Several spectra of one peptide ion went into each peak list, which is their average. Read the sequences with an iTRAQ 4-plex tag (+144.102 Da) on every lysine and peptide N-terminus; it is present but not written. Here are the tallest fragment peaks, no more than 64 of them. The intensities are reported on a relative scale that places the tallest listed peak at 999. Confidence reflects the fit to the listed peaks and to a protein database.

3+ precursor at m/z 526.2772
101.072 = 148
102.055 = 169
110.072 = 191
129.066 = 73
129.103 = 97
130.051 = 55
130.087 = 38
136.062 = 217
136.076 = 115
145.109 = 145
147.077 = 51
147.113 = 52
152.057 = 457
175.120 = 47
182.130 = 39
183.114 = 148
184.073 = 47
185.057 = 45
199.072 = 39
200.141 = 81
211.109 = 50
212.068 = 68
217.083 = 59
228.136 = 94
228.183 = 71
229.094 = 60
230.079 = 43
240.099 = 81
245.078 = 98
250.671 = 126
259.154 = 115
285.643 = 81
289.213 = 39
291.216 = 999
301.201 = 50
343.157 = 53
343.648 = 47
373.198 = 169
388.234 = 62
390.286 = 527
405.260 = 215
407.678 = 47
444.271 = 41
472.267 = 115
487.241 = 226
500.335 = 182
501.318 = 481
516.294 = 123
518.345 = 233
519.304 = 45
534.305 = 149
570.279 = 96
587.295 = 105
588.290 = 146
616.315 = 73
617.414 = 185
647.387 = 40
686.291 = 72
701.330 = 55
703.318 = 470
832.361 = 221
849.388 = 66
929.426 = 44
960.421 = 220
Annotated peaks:
ion	m/z
y1	291.22
y2	390.29
y3	518.35
y4	617.41
b1	259.15
b2	373.20
b3	487.24
b4	588.29
b5	703.32
b6	832.36
b7	960.42
y3-H2O	500.34
y3-NH3	501.32
b4-H2O	570.28
b5-NH3	686.29
int. TD-H2O	199.07
int. QV-CO	200.14
int. TD	217.08
int. QV	228.14
int. NN	229.09
int. DE	245.08
imm(Q)	101.07
imm(E)	102.06
tag ion	145.11
Likeliest peptide: NNNTDEQVQVK
Confidence: very strong, 99%
Modified residues: only the fixed ones; Calculated mass: 1575.8096 Da; Bond coverage: 10 of 10

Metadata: The analysed material came from Plasmodium falciparum. Precursor fragmentation: HCD.